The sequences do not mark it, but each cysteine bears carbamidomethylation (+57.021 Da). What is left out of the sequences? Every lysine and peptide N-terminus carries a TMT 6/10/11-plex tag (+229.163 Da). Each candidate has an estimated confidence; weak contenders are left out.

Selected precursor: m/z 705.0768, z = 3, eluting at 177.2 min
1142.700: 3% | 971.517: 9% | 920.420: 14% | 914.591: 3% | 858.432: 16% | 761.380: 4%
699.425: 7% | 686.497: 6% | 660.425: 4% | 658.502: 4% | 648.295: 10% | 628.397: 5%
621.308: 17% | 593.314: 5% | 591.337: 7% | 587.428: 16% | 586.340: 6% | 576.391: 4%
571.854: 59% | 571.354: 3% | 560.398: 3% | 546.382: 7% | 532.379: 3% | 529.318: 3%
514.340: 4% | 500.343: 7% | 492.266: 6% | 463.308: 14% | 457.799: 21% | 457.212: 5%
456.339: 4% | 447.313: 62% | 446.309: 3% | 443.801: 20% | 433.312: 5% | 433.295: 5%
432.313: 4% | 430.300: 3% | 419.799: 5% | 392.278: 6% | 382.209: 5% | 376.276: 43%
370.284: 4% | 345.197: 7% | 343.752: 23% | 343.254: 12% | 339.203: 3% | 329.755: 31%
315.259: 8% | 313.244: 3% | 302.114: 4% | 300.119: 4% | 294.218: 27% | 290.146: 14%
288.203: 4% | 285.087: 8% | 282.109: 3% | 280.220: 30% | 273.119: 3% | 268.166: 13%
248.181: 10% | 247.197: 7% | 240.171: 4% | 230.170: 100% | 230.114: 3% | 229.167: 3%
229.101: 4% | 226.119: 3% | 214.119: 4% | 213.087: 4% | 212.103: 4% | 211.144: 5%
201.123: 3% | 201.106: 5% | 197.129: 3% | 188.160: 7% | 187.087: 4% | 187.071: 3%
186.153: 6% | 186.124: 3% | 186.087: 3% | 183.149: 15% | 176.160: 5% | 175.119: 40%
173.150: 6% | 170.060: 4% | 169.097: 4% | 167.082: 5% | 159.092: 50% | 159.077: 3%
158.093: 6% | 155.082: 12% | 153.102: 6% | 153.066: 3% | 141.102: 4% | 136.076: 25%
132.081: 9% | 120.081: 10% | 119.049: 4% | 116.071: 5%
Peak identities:
y1 175.119
y2 290.146
y6 648.295
y7 761.380
y8 858.432
y9 971.517
b1 587.428
b1²⁺ 294.218
b2 686.497
b2²⁺ 343.752
b3²⁺ 392.278
b4 914.591
b4²⁺ 457.799
b5²⁺ 514.340
b6 1142.700
b6²⁺ 571.854
b7²⁺ 628.397
y1-NH3 158.093
y2-NH3 273.119
a2 658.502
int(GAT-H2O) 212.103
int(GAT) 230.114
int(PLG) 268.166
int(PLGA) 339.203
int(PMID) 457.212
cleaved tag 230.170
Candidate: KVPMIDLPLGATEDR
Estimated probability: 99%
Modifications: only the fixed ones
Elemental formula: C88[13C]8H163N21[15N]2O27S
Theoretical neutral mass: 2112.2019 Da
Intensity explained: 39%
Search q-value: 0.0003
Protein: Mg-protoporphyrin IX chelatase (chlI, Q4G388)
Precursor neutral mass: 2112.209 Da
Probable co-eluting peptide: LADGLWM(ox)STAGGEISK (3+, m/z 704.05): y1 376.276, y2 463.308, b3 529.318, y3 576.391, b4 586.340, b5 699.425

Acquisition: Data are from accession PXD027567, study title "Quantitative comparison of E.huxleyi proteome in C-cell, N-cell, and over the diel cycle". Sample species: Emiliania huxleyi. Protein digestion was performed with trypsin. Which instrument and fragmentation? Q Exactive HF and HCD.